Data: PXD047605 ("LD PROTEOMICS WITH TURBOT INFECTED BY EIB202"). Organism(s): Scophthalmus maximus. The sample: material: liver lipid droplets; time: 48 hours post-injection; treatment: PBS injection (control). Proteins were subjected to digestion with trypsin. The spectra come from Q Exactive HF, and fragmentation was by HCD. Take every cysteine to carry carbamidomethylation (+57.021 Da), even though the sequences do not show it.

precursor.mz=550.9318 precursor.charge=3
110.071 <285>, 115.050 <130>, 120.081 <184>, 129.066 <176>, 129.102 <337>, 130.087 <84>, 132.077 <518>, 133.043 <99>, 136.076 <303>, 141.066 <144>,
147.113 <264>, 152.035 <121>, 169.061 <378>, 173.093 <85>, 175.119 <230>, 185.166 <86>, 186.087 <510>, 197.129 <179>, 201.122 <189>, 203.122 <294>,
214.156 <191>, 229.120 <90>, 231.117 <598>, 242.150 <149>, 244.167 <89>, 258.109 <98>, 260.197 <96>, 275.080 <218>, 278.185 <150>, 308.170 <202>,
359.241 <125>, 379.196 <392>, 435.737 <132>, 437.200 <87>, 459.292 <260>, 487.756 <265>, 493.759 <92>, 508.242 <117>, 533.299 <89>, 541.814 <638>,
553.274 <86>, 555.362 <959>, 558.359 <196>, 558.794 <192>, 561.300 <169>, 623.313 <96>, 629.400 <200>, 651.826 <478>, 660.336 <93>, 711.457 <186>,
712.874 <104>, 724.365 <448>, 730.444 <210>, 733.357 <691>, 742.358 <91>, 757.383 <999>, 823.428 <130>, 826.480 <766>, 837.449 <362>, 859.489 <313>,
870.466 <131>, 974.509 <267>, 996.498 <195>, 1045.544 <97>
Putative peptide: GQYGEAAHLYSDAIR
Estimated confidence: 99%
Modified residues: none; Calculated mass: 1649.7798 Da; Precursor error: -3.8 ppm; Bond coverage: 11 of 14; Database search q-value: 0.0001; Measured neutral mass: 1649.774 Da; Stretches of unproven order: G1-Q2, S11-D12, A13-I14
Marked peaks:
imm. H	110.071
imm. Y	136.076
b(2)-NH3+	169.061
y(1)+	175.119
b(2)+	186.087
internal-GEA	258.109
y(3)+	359.241
y(8)++	487.756
y(10)++	558.794
y(5)+	561.300
y(11)++	623.313
y(12)++	651.826
y(6)+	724.365
y(13)++	733.357
y(7)+	837.449
y(8)+	974.509
y(9)+	1045.544